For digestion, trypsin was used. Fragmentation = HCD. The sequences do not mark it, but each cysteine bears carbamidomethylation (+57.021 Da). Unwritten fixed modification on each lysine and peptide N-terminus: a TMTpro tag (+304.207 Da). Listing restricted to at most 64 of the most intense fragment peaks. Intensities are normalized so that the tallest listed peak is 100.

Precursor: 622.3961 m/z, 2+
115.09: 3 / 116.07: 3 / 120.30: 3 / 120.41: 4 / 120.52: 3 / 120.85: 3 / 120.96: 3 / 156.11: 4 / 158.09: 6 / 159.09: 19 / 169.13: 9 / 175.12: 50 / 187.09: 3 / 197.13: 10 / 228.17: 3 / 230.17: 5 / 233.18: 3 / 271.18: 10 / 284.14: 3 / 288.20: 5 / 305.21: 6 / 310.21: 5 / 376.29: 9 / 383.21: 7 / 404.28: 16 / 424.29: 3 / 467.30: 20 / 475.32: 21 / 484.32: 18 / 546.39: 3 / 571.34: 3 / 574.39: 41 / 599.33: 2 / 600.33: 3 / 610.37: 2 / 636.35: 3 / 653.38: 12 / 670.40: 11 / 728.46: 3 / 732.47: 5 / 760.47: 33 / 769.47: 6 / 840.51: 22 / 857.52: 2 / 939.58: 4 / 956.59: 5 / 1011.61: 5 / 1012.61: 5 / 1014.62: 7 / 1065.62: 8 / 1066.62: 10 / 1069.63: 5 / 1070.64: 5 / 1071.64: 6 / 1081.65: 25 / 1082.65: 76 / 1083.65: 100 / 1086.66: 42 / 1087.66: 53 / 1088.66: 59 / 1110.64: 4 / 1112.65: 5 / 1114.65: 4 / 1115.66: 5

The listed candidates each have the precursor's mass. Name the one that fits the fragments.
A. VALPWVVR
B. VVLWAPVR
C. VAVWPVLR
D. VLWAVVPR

C. The b and y ions that match come to 5 for A, 3 for B, 12 for C and 4 for D.

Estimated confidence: confident, 99%
Fragment ions: 158.09 y(1)-NH3; 159.09 Imm-W; 175.12 y(1); 271.18 y(2)-NH3; 288.20 y(2); 305.21 whole tag; 310.21 PVL internal; 376.29 a(1); 383.21 VWP internal; 404.28 b(1); 467.30 y(4)-NH3; 475.32 b(2); 484.32 y(4); 546.39 a(3); 574.39 b(3); 653.38 y(5)-NH3; 670.40 y(5); 732.47 a(4); 760.47 b(4); 769.47 y(6); 840.51 y(7); 857.52 b(5); 956.59 b(6)